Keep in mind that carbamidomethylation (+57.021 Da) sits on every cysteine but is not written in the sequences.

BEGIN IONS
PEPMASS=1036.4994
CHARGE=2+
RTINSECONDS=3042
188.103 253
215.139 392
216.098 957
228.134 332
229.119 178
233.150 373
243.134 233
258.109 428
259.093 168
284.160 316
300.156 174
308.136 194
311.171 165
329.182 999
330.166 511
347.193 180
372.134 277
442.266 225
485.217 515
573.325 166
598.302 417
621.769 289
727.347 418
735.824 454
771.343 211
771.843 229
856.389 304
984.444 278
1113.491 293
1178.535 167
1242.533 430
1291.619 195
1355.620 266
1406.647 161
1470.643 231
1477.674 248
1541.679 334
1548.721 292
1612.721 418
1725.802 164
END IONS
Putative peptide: SM[Oxidation]HLLEEQEELDAALNTL
Certainty: likely
Runners-up: SM[Oxidation]HLLEEQEELDAAINTL - long shot
Fragment matches (top candidate):
internal-NT-28 188.103
y2-18 215.139
internal-NT 216.098
internal-LN 228.134
internal-LD 229.119
y2 233.150
internal-LE 243.134
internal-EQ 258.109
internal-EE 259.093
internal-LDA 300.156
b3-64 308.136
y3-18 329.182
y3-17 330.166
y3 347.193
b3 372.134
y4-18 442.266
b4 485.217
b5 598.302
b10^2+ 621.769
b6 727.347
b12^2+ 735.824
b13^2+ 771.343
b13^2+ M+1 771.843
b7 856.389
b8 984.444
b9 1113.491
b10-64 1178.535
b10 1242.533
b11-64 1291.619
b11 1355.620
b12-64 1406.647
b12 1470.643
b13-64 1477.674
b13 1541.679
b14-64 1548.721
b14 1612.721
b15 1725.802

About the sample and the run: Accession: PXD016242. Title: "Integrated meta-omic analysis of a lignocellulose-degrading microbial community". Recorded for this sample: organism: SEM1b microbial consortium (Ruminiclostridium thermocellum, Coprothermobacter proteolyticus, Methanothermobacter thermautotrophicus and others); material: cells from culture; medium: spruce cellulose medium; time: 38 h. Proteins were cut into peptides with trypsin. Instrument: Q Exactive; fragmentation: HCD.